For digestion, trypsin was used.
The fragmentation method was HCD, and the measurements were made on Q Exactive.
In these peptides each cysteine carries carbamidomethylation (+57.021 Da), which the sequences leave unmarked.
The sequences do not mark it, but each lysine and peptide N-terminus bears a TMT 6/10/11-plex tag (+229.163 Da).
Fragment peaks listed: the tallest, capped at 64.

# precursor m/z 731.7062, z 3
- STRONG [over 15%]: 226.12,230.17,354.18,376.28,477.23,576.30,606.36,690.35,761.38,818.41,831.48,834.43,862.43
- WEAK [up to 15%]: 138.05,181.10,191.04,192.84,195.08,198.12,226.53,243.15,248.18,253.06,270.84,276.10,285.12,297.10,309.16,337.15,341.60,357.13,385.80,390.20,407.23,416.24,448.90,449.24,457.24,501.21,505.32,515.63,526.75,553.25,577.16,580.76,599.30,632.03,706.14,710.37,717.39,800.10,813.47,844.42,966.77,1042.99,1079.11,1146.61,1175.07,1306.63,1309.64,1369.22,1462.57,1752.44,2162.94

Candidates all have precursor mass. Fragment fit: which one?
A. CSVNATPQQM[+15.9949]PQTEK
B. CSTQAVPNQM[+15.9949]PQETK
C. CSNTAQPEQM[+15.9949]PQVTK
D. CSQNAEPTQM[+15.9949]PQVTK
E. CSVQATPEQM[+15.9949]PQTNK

Option A. Matches among the b and y ions: 11 for A, 6 for B, 3 for C, 3 for D and 4 for E.

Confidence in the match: 99%
Peak assignments: 198.12 (int PQ-CO); 226.12 (int PQ); 230.17 (intact tag); 276.10 (int QM[+15.9949]); 354.18 (int PQQ); 376.28 (y1); 390.20 (b1); 407.23 (y5-H2O++); 416.24 (y5++); 449.24 (a2); 477.23 (b2); 501.21 (int PQQM[+15.9949]); 505.32 (y2); 576.30 (b3); 606.36 (y3); 690.35 (b4); 717.39 (y4-NH3); 761.38 (b5); 813.47 (y5-H2O); 831.48 (y5); 834.43 (a6); 844.42 (b6-H2O); 862.43 (b6)